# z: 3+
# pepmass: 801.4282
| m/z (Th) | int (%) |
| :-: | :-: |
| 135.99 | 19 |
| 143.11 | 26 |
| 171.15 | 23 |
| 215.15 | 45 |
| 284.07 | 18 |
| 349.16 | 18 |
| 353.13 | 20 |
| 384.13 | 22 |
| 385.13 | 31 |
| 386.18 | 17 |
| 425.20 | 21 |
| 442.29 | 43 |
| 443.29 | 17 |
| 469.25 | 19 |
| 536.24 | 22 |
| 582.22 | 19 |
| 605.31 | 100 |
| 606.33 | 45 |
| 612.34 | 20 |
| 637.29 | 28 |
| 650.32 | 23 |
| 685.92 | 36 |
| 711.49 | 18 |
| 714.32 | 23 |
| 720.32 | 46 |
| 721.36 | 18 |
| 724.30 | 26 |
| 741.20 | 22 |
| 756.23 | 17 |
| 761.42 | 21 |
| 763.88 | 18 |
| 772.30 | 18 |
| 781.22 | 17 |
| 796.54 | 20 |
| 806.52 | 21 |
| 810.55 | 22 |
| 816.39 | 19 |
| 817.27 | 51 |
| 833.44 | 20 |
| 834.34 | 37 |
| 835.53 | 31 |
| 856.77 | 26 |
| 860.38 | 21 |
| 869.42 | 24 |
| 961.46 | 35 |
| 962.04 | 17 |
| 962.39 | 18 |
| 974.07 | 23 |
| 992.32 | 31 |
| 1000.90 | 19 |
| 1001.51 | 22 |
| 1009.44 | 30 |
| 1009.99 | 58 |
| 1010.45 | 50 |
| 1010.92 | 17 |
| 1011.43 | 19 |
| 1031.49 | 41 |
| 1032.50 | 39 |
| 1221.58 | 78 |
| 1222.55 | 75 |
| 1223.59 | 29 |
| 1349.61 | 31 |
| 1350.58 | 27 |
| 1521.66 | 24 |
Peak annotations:
442.29,y4
605.31,y5 +Y
720.32,y6 +D
833.44,y7 +I
961.46,y8 +Q
1221.58,y10 +PY
1349.61,y11 +K
1521.66,y13 +GD
761.42,y13^2
1009.99,y18^2
171.15,b2 +GL
284.07,b3 +L
385.13,b4 +T
425.20,y4-17
816.39,y7-17
143.11,a2
612.34,a7
135.99,imm(Y)
443.29,y4 isotope
606.33,y5 isotope
1222.55,y10 isotope
1350.58,y11 isotope
Sequence: GLLTPGTQLGDKPYQIDYPLGR, probability 99%
PTMs: none
Theoretical neutral mass: 2401.2642 Da
Error: -0.6 ppm
Bond coverage: 11 of 21
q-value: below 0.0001
Protein match: Serine/threonine protein kinase (Tery_1036, Q117B6)
Protein positions: 31-52
Protein's organism: Trichodesmium erythraeum
Neutral mass: 2401.263 Da

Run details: Organism of origin: Trichodesmium erythraeum IMS101. Recorded for this sample: strain: IMS101. Cleaved with trypsin. Spectrometer: Orbitrap Fusion. Expect fragment mass errors of up to 0.5 m/z.